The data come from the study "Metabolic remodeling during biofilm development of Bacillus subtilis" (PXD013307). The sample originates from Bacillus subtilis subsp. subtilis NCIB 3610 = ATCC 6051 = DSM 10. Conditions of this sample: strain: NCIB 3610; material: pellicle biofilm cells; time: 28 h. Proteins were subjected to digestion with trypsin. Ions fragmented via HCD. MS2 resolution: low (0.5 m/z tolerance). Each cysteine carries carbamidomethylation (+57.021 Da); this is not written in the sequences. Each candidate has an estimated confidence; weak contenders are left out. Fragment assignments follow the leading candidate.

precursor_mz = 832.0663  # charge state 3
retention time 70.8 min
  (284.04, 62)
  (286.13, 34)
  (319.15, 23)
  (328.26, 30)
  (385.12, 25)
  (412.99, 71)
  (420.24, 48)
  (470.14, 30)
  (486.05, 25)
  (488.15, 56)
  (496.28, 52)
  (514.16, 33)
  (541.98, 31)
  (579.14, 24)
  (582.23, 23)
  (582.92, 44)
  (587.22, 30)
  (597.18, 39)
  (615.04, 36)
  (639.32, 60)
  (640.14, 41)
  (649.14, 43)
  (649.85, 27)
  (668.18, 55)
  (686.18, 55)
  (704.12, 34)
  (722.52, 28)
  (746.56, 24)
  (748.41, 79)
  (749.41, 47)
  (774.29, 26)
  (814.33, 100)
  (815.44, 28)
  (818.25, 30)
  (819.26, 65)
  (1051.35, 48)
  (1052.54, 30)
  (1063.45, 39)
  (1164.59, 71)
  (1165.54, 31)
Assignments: 649.14 (y5), 748.41 (y6), 819.26 (y7), 722.52 (y13^2), 284.04 (b3), 385.12 (b4), 514.16 (b5), 774.29 (b7), 1051.35 (b9), 639.32 (b11^2), 746.56 (b13^2), 749.41 (y6 M+1), 1052.54 (b9 M+1)
First choice: VPSTEEMYNIIVDALAVCPTDR(cit)
Match confidence: 40%
Runners-up: none
Precursor neutral mass: 2493.177 Da